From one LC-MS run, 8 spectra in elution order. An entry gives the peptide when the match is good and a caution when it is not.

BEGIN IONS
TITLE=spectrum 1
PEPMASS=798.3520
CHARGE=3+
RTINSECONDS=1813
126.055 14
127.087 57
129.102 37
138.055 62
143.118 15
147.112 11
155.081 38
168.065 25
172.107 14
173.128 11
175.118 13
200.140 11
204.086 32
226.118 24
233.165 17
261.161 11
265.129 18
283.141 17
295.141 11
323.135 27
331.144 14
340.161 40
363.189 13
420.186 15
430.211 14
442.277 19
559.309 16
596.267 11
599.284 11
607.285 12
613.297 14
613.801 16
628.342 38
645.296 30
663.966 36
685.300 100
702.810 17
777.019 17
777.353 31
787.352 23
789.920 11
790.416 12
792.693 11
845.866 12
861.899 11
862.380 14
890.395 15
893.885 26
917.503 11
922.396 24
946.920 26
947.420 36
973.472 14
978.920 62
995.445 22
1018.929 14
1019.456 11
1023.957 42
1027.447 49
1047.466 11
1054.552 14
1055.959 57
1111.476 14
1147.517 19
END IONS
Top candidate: GPQGPP(+15.99)GPP(+15.99)GDDGM(+15.99)RGEDGEIGPR
Confidence: 0.35
Also possible: none of these (0.65)
Labelled peaks:
* 978.920 = y19(2+)
* 127.087 = a2
* 1055.959 = y21(2+)
* 1027.447 = y20(2+)
* 1023.957 = y21-CH4SO(2+)
* 340.161 = b4
* 155.081 = b2
* 628.342 = y6
* 947.420 = y19-CH4SO(2+) isotope
* 777.353 = parent-CH4SO(3+) isotope
* 645.296 = y12(2+)
* 323.135 = b4-NH3
* 946.920 = y19-CH4SO(2+)
* 893.885 = y17(2+)
* 922.396 = y18(2+)
* 226.118 = int PQ
* 995.445 = y20-CH4SO(2+)
* 442.277 = y4
* 265.129 = b3-H2O
* 777.019 = parent-CH4SO(3+)
* 702.810 = y13(2+)
* 283.141 = b3
* 613.801 = y12-CH4SO(2+) isotope
* 890.395 = y18-CH4SO(2+)
* 420.186 = b5-NH3
* 613.297 = y12-CH4SO(2+)
* 1018.929 = y20-NH3(2+)
* 1111.476 = y22-NH3(2+)
* 175.118 = y1
* 607.285 = b7

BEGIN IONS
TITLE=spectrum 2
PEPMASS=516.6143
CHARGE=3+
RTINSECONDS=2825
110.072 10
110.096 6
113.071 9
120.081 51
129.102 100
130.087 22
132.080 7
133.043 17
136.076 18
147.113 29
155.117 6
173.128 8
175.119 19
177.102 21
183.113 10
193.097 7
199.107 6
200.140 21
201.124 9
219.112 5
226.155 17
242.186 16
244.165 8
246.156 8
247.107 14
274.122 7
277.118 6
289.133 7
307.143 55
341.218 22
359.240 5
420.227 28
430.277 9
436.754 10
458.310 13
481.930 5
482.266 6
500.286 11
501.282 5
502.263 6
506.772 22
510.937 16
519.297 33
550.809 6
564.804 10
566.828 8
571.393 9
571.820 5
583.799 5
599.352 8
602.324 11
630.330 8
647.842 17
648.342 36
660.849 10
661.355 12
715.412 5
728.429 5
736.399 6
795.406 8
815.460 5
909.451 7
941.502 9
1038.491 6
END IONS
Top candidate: (+26.02)-NLKKENFEVLC(+57.02)K
Confidence: 0.80
Also possible: none of these (0.20)
Labelled peaks:
* 129.102 = y1-H2O
* 307.143 = y2
* 120.081 = immonium F
* 648.342 = y5
* 519.297 = y4
* 147.113 = y1
* 420.227 = y3
* 130.087 = y1-NH3
* 647.842 = y10(2+)
* 226.155 = a2
* 133.043 = immonium C(cam)
* 510.937 = parent-NH3(3+)
* 242.186 = int LK
* 500.286 = int KKEN
* 564.804 = b9(2+)
* 183.113 = b3-NH3(2+)
* 113.071 = a1
* 630.330 = y5-H2O
* 795.406 = y6
* 274.122 = int LC(+57.02)
* 289.133 = y2-H2O
* 909.451 = y7
* 736.399 = b6-NH3
* 277.118 = int FE
* 502.263 = y4-NH3
* 1038.491 = y8
* 583.799 = y9(2+)
* 501.282 = y4-H2O

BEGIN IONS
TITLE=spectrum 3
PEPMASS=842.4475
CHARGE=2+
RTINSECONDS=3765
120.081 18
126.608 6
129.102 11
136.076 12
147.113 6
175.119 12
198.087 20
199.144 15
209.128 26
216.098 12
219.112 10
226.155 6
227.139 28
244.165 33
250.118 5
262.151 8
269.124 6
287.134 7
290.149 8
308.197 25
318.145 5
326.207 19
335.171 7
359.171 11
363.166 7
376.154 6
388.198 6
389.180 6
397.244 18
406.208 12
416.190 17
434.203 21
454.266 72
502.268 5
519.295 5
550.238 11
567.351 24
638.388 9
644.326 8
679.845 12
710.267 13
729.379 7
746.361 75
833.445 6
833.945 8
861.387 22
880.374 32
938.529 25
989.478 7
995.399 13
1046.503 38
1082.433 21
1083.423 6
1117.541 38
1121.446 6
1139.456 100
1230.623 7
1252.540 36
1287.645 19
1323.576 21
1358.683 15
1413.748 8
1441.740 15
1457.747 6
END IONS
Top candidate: (+26.02)-VTVAGLAGKDPVQC(+57.02)SR
Confidence: 0.85
Also possible: none of these (0.15)
Mass error: +1.8 ppm; Bond coverage: 12 of 15
Labelled peaks:
* 746.361 = y6
* 454.266 = b5
* 1046.503 = y9
* 1117.541 = y10
* 227.139 = b2
* 209.128 = b2-H2O
* 308.197 = b3-H2O
* 938.529 = b10
* 567.351 = b6
* 861.387 = y7
* 326.207 = b3
* 1287.645 = y12
* 397.244 = b4
* 1358.683 = y13
* 199.144 = a2
* 679.845 = y13(2+)
* 175.119 = y1
* 550.238 = y4
* 638.388 = b7
* 644.326 = y12(2+)
* 833.945 = parent-H2O(2+) isotope
* 262.151 = y2
* 989.478 = y8
* 729.379 = y14(2+)
* 1230.623 = y11
* 1457.747 = y14
* 833.445 = parent-H2O(2+)

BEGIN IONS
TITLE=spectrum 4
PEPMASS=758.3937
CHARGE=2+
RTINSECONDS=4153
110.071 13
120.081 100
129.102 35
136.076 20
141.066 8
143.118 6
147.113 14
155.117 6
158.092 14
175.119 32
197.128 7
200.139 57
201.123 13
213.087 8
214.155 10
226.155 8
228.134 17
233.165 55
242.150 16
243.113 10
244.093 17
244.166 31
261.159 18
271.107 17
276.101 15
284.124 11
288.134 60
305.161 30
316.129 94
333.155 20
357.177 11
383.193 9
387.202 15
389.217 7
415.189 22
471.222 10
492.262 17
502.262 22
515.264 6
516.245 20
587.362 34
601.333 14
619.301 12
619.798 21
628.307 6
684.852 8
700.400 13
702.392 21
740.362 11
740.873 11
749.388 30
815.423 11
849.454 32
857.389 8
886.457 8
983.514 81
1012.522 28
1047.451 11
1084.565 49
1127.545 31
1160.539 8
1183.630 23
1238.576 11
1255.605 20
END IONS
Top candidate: (+57.02)-QFVTPADVVSGNPK
Confidence: 0.35
Also possible: none of these (0.65)
Labelled peaks:
* 120.081 = immonium F
* 316.129 = b2-NH3
* 983.514 = y10
* 1084.565 = y11
* 129.102 = y1-H2O
* 244.166 = y2
* 749.388 = parent-H2O(2+)
* 305.161 = a2
* 1183.630 = y12
* 502.262 = y5
* 1255.605 = b12-NH3
* 516.245 = b4-NH3
* 333.155 = b2
* 492.262 = y10(2+)
* 147.113 = y1
* 158.092 = a1
* 601.333 = y6
* 201.123 = int VT
* 700.400 = y7
* 284.124 = int PAD
* 815.423 = y8
* 383.193 = int PADV
* 226.155 = y2-H2O
* 886.457 = y9
* 515.264 = b4-H2O

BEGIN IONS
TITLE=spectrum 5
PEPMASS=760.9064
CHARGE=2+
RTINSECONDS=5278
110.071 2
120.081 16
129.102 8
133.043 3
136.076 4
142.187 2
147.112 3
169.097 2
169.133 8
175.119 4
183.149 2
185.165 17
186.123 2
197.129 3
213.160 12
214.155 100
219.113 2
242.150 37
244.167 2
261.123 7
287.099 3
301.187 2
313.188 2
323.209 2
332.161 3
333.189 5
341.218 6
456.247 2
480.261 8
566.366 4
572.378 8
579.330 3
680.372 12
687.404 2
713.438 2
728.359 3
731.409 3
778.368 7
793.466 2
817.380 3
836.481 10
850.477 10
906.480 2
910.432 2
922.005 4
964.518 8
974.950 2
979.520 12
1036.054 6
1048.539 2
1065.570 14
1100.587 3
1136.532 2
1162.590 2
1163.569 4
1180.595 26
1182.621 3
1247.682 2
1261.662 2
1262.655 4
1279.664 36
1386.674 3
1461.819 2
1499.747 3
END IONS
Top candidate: (+57.02)-AIVDTNGITVFGTR
Confidence: 0.60
Also possible: none of these (0.40)
Labelled peaks:
* 214.155 = a2
* 242.150 = b2
* 1279.664 = y12
* 1180.595 = y11
* 185.165 = int IV-CO
* 120.081 = immonium F
* 1065.570 = y10
* 213.160 = int IV
* 680.372 = y6
* 850.477 = y8
* 964.518 = y9
* 480.261 = y4
* 341.218 = b3
* 333.189 = y3
* 175.119 = y1
* 1262.655 = y12-NH3
* 1163.569 = y11-NH3
* 579.330 = y5
* 728.359 = b7
* 323.209 = b3-H2O
* 1261.662 = y12-H2O
* 456.247 = b4
* 793.466 = y7
* 1048.539 = y10-NH3
* 1162.590 = y11-H2O

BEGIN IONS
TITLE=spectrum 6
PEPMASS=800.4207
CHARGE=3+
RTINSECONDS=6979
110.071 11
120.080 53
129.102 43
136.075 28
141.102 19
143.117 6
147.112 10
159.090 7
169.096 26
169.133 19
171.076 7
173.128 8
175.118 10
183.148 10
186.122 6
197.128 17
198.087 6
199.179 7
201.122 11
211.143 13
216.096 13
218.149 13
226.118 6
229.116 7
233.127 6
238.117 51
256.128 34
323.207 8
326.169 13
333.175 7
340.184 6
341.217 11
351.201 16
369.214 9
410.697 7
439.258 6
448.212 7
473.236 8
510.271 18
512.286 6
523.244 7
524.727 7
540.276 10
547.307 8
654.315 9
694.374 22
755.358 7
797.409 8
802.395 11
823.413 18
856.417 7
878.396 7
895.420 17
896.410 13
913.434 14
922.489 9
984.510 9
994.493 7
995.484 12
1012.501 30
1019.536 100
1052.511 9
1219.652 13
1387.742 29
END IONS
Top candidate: (+57.02)-ASGPGLNTTGVPASLPVEFTIDAK
Confidence: 0.50
Also possible: none of these (0.50)
Labelled peaks:
* 1019.536 = y9
* 120.080 = immonium F
* 238.117 = int PAS-H2O
* 129.102 = y1-H2O
* 256.128 = int PAS
* 1012.501 = b11
* 1387.742 = y13
* 169.096 = int PA
* 694.374 = y6
* 141.102 = int PA-CO
* 169.133 = int VP-CO
* 823.413 = y7
* 510.271 = y9(2+)
* 895.420 = b10-H2O
* 197.128 = int VP
* 913.434 = b10
* 218.149 = y2
* 896.410 = b10-NH3
* 326.169 = int PVE
* 216.096 = b2
* 211.143 = int LP
* 1219.652 = y11
* 995.484 = b11-NH3
* 201.122 = y2-NH3
* 183.148 = int LP-CO
* 147.112 = y1
* 540.276 = b6
* 984.510 = a11
* 654.315 = b7
* 922.489 = y8
* 369.214 = int PASL
* 473.236 = int PVEF
* 547.307 = y5
* 755.358 = b8
* 229.116 = int VE
* 994.493 = b11-H2O
* 856.417 = b9
* 333.175 = y3
* 198.087 = b2-H2O

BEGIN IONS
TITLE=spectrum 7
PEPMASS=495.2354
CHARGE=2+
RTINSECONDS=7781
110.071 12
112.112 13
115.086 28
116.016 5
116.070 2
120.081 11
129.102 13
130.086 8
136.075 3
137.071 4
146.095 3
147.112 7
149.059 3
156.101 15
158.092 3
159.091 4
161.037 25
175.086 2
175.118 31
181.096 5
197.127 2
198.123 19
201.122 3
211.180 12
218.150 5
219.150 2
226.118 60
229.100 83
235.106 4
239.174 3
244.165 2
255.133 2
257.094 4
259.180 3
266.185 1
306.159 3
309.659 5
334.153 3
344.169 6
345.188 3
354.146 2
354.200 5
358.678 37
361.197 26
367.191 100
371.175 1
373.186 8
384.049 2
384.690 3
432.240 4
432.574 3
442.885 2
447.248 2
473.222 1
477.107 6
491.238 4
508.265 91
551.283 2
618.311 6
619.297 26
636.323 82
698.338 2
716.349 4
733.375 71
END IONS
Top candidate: unassigned

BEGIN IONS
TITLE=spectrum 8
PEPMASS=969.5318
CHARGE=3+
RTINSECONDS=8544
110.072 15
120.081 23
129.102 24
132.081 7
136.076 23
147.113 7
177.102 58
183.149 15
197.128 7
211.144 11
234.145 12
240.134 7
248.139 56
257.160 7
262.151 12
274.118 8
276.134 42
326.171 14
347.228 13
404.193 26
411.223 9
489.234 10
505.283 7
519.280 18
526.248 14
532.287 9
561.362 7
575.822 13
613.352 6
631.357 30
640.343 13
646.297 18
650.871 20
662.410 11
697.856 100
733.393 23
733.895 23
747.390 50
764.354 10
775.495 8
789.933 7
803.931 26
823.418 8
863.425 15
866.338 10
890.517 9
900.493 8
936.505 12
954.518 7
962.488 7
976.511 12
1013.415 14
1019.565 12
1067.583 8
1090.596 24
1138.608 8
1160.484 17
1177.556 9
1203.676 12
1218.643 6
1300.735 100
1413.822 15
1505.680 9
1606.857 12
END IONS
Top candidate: (+57.02)-FAQKVPTAHLEDVLPLAEDITTILSK
Confidence: 0.70
Also possible: none of these (0.30)
Labelled peaks:
* 1300.735 = y12
* 697.856 = b12(2+)
* 177.102 = a1
* 248.139 = a2
* 747.390 = b13(2+)
* 276.134 = b2
* 631.357 = b5
* 803.931 = b14(2+)
* 404.193 = b3
* 129.102 = y1-H2O
* 1090.596 = y10
* 120.081 = immonium F
* 650.871 = y12(2+)
* 519.280 = b9(2+)
* 1413.822 = y13
* 183.149 = int LP-CO
* 110.072 = immonium H
* 526.248 = int PLAED
* 640.343 = b11(2+)
* 347.228 = y3
* 575.822 = b10(2+)
* 1019.565 = y9
* 1203.676 = y11
* 1606.857 = b14
* 234.145 = y2
* 662.410 = y6
* 211.144 = int LP
* 411.223 = int PLAE
* 890.517 = y8
* 532.287 = b4
* 775.495 = y7
* 900.493 = b8
* 147.113 = y1
* 561.362 = y5
* 257.160 = int QK
* 197.128 = int VP

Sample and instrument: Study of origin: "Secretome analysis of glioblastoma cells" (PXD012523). Material from Homo sapiens was analysed. The study asks which proteins glioblastoma cells secrete under hypoxia in a PERK-dependent way. Conditioned serum-free media from LN308 cells were collected after 72 h under hypoxia or normoxia, with or without the PERK inhibitor GSK2606414, and analysed by label-free shotgun proteomics. Conditions of this sample: strain: LN308 glioblastoma cell line; material: conditioned medium (secretome); medium: serum-free DMEM; extract: ethanol-precipitated proteins, tryptic digest. Enzyme used for proteolysis: trypsin. Setup: Q Exactive, HCD.